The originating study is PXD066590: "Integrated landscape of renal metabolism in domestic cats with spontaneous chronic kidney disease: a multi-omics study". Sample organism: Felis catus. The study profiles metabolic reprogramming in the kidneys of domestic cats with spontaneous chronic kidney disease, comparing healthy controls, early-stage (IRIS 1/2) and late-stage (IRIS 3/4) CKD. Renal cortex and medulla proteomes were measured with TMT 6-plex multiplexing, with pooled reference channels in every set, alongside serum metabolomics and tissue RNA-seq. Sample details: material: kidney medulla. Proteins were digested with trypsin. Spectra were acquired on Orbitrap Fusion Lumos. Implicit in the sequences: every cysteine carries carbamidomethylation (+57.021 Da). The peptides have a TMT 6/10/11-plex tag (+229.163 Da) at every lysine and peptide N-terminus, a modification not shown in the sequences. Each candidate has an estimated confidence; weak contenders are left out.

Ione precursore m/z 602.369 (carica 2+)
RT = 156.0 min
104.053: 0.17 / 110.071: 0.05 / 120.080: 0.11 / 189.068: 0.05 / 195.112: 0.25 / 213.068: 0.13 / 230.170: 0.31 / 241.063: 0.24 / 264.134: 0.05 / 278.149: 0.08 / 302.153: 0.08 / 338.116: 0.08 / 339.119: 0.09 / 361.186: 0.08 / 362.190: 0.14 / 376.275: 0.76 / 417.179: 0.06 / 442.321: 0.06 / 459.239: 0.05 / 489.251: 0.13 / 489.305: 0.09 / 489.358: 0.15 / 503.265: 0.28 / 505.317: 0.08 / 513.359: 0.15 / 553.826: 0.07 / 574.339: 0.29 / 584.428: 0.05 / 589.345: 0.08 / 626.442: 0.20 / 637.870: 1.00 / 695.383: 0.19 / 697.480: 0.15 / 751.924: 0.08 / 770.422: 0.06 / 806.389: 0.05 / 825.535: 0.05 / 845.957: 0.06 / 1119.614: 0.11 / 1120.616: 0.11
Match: VLAIAQNFV
How sure: 0.90
Other possibilities: none
Modifications: only the fixed ones | Elemental formula: C54[13C]4H95N12[15N]O14 | Monoisotopic mass: 1202.7226 Da | Intensity explained: 18% | Source protein: Large ribosomal subunit protein uL14m (MRPL14, A0ABI7XNF8) | Organism: Felis catus | Observed mass: 1202.723 Da | Stretches of unproven order: V1-L2, N7-V9
Fragment annotation: 230.17: tag ion; 626.44: b4+; 513.36: b3+; 697.48: b5+; 120.08: immonium F; 361.19: y3-H2O+; 442.32: b2+; 825.54: b6+